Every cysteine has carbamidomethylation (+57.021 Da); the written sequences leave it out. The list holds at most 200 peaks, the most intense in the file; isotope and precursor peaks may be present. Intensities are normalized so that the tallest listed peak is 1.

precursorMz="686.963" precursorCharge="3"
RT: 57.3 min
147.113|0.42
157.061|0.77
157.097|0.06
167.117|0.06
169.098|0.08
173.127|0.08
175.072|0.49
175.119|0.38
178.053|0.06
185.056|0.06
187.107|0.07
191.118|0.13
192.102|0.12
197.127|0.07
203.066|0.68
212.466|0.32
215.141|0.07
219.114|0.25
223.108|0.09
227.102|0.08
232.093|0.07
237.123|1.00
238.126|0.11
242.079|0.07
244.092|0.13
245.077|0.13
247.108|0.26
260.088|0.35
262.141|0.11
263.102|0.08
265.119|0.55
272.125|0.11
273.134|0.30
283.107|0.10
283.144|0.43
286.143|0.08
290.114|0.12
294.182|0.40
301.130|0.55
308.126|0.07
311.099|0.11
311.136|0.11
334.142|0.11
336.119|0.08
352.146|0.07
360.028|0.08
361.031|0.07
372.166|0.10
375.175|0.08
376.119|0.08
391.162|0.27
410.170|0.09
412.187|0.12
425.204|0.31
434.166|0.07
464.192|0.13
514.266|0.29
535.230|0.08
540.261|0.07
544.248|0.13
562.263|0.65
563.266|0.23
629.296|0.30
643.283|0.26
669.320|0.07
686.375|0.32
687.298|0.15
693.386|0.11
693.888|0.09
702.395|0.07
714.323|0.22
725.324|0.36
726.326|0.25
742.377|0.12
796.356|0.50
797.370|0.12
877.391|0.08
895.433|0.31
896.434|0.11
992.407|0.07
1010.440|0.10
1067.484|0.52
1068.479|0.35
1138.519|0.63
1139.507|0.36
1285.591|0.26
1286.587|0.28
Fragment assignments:
mz,ion
147.11,y1
262.14,y2
425.20,y3
562.26,y4
725.32,y5
796.36,y6
895.43,y7
1067.48,y9
1138.52,y10
1285.59,y11
203.07,b2
260.09,b3
992.41,b9
544.25,y4-H2O
185.06,b2-H2O
242.08,b3-H2O
175.07,a2
232.09,a3
244.09,int. AGD
272.13,int. GDV
286.14,int. DVA
290.11,int. GSY-H2O
308.13,int. GSY
372.17,int. AYH
391.16,int. FAGD
412.19,int. TYF
464.19,int. YHY
535.23,int. AYHY
563.27,y4 13C
726.33,y5 13C
896.43,y7 13C
1068.48,y9 13C
1286.59,y11 13C
Best candidate: SDGSYTYFAGDVAYHYDK
Est. probability: 99%
Mods: none; Chemical formula: C94H123N21O32; Intensity explained: 45%; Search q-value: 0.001; Source protein: Arginine--tRNA ligase (argS, A0A1I7NEG5); Location: 327-344

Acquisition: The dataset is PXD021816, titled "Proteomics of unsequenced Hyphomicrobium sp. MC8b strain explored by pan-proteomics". The sample was prepared from Hyphomicrobium sp. MC8b. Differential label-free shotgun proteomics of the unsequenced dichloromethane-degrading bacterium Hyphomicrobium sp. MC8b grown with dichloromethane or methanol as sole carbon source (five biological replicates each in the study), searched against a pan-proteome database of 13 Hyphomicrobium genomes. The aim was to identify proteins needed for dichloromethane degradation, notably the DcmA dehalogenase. Sample details: strain: MC8b; material: cells; medium: mineral minimal medium; time: exponential phase; genome: PRJEB40967. Digested with trypsin. Which instrument? Q Exactive HF.